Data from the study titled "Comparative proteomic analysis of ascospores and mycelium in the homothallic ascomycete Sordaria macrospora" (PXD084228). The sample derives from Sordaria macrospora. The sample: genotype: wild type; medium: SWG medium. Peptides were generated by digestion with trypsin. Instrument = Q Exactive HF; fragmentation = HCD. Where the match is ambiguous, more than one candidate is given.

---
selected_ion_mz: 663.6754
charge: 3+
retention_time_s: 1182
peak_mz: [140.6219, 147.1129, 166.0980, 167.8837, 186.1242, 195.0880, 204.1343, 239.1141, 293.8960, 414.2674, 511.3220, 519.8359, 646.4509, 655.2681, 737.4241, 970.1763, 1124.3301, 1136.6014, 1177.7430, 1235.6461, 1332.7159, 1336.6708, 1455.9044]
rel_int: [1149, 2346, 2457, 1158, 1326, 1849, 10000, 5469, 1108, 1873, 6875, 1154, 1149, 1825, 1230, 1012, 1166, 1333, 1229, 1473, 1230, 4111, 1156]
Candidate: HTGTEEVVENRPEPPLGK
Est. probability: 0.90
Not ruled out: none
Mods: none
Formula: C85H137N25O30
Mass error: +4.0 ppm
Intensity explained: 60%
Bonds covered: 8 of 17
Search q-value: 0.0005
Protein match: Histone deacetylase interacting domain-containing protein (SMACR_05784, A0A8S8ZG17)
Residues: 704-721
Observed mass: 1988.004 Da
Stretches of unproven order: H1-T2, G3-E6, E9-R11, P12-E13, P15-L16
Fragment matches: 147.1129 y(1), 204.1343 y(2), 414.2674 y(4), 511.3220 y(5), 737.4241 y(7), 1136.6014 y(10), 239.1141 b(2), 655.2681 b(6), 186.1242 y(2)-H2O